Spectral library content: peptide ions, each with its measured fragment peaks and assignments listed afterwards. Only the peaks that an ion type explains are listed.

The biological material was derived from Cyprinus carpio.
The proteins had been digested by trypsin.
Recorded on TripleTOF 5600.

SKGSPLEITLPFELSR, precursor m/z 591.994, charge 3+
102.054 ... 239 = E immonium
120.079 ... 239 = F immonium
175.121 ... 393 = y1
229.127 ... 393 = b5++
245.130 ... 393 = internal-PF
340.187 ... 466 = internal-PLE
374.708 ... 701 = y6++
375.233 ... 466 = y3
448.245 ... 778 = b9-H2O++
457.249 ... 547 = b5
504.288 ... 886 = y4
570.322 ... 385 = b6
651.344 ... 1116 = y5
681.365 ... 385 = b7-H2O
699.364 ... 1439 = b7
730.375 ... 316 = y6-H2O
748.397 ... 10000 = y6
861.494 ... 886 = y7
895.492 ... 1696 = b9-H2O
913.499 ... 1265 = b9
962.521 ... 961 = y8
1075.600 ... 239 = y9
Confidence: almost certain

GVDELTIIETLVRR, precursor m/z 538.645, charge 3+
129.101 ... 1682 = a2
157.097 ... 691 = b2
175.119 ... 383 = y1
217.084 ... 308 = internal-DE-CO
245.077 ... 750 = internal-DE
272.125 ... 608 = b3
322.717 ... 233 = y5++
358.164 ... 300 = internal-DEL
457.265 ... 233 = internal-ELTI
500.318 ... 225 = y8++
526.347 ... 233 = y4-NH3
532.639 ... 233 = parent-H2O+++
543.377 ... 308 = y4
550.841 ... 1399 = y9++
598.378 ... 375 = y10-H2O++
607.381 ... 1857 = y10++
627.399 ... 1149 = y5-NH3
644.420 ... 766 = y5
671.910 ... 1399 = y11++
720.409 ... 612 = b13++
729.420 ... 10000 = y12++
756.438 ... 612 = y6-NH3
773.457 ... 383 = y6
869.527 ... 701 = y7-NH3
886.539 ... 450 = y7
1283.728 ... 414 = b12
1440.800 ... 308 = y12-NH3
Confidence: almost certain